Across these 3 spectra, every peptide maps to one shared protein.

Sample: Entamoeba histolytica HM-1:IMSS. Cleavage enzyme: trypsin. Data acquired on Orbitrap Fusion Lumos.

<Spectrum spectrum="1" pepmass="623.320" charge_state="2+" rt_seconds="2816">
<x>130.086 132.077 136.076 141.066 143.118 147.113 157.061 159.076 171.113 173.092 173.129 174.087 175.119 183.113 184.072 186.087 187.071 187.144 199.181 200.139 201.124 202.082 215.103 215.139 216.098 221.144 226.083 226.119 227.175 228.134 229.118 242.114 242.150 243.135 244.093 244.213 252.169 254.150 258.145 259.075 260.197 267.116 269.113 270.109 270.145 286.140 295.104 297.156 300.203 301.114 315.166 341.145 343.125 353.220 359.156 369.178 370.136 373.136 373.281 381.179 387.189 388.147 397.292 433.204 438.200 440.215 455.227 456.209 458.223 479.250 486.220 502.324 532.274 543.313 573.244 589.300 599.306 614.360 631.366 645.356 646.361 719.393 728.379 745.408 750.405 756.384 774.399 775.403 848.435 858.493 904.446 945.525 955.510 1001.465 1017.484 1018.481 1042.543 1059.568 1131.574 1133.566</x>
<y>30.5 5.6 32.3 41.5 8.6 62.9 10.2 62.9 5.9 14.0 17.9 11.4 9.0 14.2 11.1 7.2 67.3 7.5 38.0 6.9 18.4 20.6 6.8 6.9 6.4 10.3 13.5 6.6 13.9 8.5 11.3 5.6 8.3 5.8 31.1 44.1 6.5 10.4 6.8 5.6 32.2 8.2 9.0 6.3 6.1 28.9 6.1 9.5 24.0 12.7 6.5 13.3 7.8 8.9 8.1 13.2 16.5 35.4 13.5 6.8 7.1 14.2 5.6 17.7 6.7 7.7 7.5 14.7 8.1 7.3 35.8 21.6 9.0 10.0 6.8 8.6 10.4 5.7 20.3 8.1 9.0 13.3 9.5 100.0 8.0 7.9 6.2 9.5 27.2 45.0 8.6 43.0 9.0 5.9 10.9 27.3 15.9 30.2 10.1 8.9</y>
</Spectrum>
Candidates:
1. GENSINEEIIK [near certain]
Peak identities: 147.113 = y1, 260.197 = y2, 373.281 = y3, 502.324 = y4, 631.366 = y5, 745.408 = y6, 858.493 = y7, 945.525 = y8, 1059.568 = y9, 187.071 = b2, 301.114 = b3, 388.147 = b4, 130.086 = y1-NH3, 728.379 = y6-NH3, 1042.543 = y9-NH3, 370.136 = b4-H2O, 159.076 = a2, 297.156 = internal NSI-H2O, 315.166 = internal NSI, 373.136 = internal NEE, 486.220 = internal INEE

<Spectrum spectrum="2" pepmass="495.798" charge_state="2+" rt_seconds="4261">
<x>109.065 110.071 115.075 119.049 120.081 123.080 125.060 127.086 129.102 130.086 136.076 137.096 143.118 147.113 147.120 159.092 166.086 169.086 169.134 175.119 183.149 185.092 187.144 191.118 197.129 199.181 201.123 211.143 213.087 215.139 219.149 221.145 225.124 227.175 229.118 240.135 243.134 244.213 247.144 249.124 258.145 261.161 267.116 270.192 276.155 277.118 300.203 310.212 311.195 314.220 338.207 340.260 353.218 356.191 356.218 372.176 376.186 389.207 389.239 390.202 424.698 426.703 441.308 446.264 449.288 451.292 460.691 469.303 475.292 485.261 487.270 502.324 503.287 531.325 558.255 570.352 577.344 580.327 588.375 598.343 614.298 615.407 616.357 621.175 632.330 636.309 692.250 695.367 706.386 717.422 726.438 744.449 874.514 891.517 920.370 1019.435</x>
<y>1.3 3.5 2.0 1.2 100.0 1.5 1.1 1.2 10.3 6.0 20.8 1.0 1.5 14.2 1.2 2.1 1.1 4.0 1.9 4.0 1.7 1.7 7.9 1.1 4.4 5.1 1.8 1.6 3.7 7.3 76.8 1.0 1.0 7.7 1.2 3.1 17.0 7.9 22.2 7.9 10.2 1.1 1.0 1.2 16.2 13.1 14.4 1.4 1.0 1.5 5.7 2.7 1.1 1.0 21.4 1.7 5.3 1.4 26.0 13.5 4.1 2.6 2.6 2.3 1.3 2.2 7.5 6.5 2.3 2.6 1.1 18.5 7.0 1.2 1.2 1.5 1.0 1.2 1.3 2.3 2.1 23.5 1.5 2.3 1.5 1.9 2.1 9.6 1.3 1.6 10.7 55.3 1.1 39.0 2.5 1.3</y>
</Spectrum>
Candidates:
1. VFELLLEK [near certain]
Peak identities: 147.113 = y1, 276.155 = y2, 389.239 = y3, 502.324 = y4, 615.407 = y5, 744.449 = y6, 891.517 = y7, 446.264 = y7++, 247.144 = b2, 376.186 = b3, 129.102 = y1-H2O, 130.086 = y1-NH3, 258.145 = y2-H2O, 726.438 = y6-H2O, 219.149 = a2, 199.181 = internal LL-CO, 215.139 = internal EL-CO, 225.124 = internal EL-H2O, 227.175 = internal LL, 243.134 = internal EL, 249.124 = internal FE-CO, 277.118 = internal FE, 338.207 = internal ELL-H2O, 340.260 = internal LLL, 356.218 = internal ELL, 390.202 = internal FEL, 469.303 = internal ELLL, 503.287 = internal FELL, 120.081 = imm F

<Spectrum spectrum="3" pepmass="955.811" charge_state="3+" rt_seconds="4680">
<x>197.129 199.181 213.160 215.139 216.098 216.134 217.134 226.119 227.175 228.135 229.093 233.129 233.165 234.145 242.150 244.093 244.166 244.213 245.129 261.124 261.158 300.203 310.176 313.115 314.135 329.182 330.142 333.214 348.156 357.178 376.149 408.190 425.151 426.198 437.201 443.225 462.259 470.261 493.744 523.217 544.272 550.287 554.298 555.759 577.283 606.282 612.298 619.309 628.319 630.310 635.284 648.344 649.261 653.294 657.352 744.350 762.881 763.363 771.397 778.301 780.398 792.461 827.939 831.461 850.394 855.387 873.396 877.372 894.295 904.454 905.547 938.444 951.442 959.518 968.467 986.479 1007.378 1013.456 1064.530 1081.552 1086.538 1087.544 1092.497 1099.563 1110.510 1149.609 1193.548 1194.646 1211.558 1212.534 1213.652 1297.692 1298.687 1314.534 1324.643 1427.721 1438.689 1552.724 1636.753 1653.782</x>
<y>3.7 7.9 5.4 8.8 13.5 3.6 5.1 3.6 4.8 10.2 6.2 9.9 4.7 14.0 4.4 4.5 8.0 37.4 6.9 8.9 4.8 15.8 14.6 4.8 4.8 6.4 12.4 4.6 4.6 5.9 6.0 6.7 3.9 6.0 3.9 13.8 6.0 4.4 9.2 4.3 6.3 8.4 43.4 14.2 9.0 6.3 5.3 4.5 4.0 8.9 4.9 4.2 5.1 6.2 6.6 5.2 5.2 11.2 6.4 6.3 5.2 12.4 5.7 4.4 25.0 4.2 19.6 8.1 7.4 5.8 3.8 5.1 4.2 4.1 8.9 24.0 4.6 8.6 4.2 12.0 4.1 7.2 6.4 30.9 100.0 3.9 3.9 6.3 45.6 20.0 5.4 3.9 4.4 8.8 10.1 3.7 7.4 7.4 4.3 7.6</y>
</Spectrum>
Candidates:
1. EGSDKLNEILITNNLTPYSWDEVSK [near certain]
Peak identities: 234.145 = y2, 333.214 = y3, 462.259 = y4, 577.283 = y5, 763.363 = y6, 850.394 = y7, 1013.456 = y8, 1110.510 = y9, 555.759 = y9++, 1211.558 = y10, 606.282 = y10++, 1324.643 = y11, 1438.689 = y12, 1552.724 = y13, 1653.782 = y14, 630.310 = b6, 744.350 = b7, 873.396 = b8, 437.201 = b8++, 986.479 = b9, 493.744 = b9++, 1099.563 = b10, 550.287 = b10++, 657.352 = b12++, 771.397 = b14++, 827.939 = b15++, 216.134 = y2-H2O, 1092.497 = y9-H2O, 1193.548 = y10-H2O, 1636.753 = y14-NH3, 612.298 = b6-H2O, 855.387 = b8-H2O, 968.467 = b9-H2O, 1081.552 = b10-H2O, 1194.646 = b11-H2O, 648.344 = b12-H2O++, 762.881 = b14-NH3++, 197.129 = internal IT-H2O, 199.181 = internal IL-CO, 215.139 = internal IT, 216.098 = internal TN, 227.175 = internal IL, 228.135 = internal LN, 229.093 = internal NN, 233.129 = internal PY-CO, 244.093 = internal NE, 261.124 = internal PY, 329.182 = internal ITN, 330.142 = internal TNN, 348.156 = internal PYS, 357.178 = internal LNE, 443.225 = internal ITNN, 470.261 = internal LNEI, 649.261 = internal PYSWD, 778.301 = internal PYSWDE

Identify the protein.
Nucleoporin (EHI_098830, C4M876).

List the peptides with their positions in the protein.
EGSDKLNEILITNNLTPYSWDEVSK (449-473), VFELLLEK (798-805), GENSINEEIIK (864-874).

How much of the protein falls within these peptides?
44 of 1416 residues (3%).